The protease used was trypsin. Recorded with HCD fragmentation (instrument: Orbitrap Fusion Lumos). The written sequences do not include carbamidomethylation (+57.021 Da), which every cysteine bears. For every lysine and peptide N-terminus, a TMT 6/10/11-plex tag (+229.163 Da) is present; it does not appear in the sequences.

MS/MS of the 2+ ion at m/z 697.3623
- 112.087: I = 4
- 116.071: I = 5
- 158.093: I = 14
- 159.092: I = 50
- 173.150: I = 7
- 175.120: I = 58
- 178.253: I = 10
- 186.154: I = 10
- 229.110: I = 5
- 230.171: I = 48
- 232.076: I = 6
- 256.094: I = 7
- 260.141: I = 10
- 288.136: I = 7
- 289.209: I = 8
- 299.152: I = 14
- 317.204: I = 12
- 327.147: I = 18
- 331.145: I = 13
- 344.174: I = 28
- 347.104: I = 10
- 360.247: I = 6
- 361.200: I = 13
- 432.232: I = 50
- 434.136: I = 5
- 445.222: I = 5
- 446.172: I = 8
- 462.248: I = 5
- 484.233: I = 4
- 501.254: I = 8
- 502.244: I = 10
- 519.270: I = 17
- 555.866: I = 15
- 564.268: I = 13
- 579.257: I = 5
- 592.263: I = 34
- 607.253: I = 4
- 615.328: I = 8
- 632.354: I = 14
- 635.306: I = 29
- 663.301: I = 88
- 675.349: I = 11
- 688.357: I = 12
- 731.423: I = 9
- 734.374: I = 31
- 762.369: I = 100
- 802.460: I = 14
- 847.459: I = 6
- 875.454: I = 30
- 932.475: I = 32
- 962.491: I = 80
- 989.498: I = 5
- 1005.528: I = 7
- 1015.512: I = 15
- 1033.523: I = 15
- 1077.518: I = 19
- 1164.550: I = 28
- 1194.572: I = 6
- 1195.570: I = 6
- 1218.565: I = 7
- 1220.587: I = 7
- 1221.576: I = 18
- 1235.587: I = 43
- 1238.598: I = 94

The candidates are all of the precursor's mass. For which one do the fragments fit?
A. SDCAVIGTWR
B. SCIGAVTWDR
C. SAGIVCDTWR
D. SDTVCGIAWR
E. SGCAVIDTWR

Answer A: SDCAVIGTWR. Count the b and y ions that match: 17 for A, 3 for B, 7 for C, 9 for D and 7 for E.

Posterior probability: 99%
Annotation:
- 112.087: immonium R-NH3
- 158.093: y1-NH3+
- 159.092: immonium W
- 175.120: y1+
- 230.171: intact tag
- 232.076: CA internal
- 260.141: TW-CO internal
- 288.136: TW internal
- 289.209: a1+
- 317.204: b1+
- 331.145: CAV internal
- 344.174: y2-NH3+
- 347.104: DCA internal
- 361.200: y2+
- 432.232: b2+
- 445.222: y3-NH3+
- 446.172: DCAV internal
- 462.248: y3+
- 501.254: y4-H2O+
- 502.244: y4-NH3+
- 519.270: y4+
- 564.268: a3+
- 592.263: b3+
- 615.328: y5-NH3+
- 632.354: y5+
- 635.306: a4+
- 663.301: b4+
- 688.357: prec-H2O++
- 731.423: y6+
- 734.374: a5+
- 762.369: b5+
- 802.460: y7+
- 847.459: a6+
- 875.454: b6+
- 932.475: b7+
- 962.491: y8+
- 1005.528: a8+
- 1015.512: b8-H2O+
- 1033.523: b8+
- 1077.518: y9+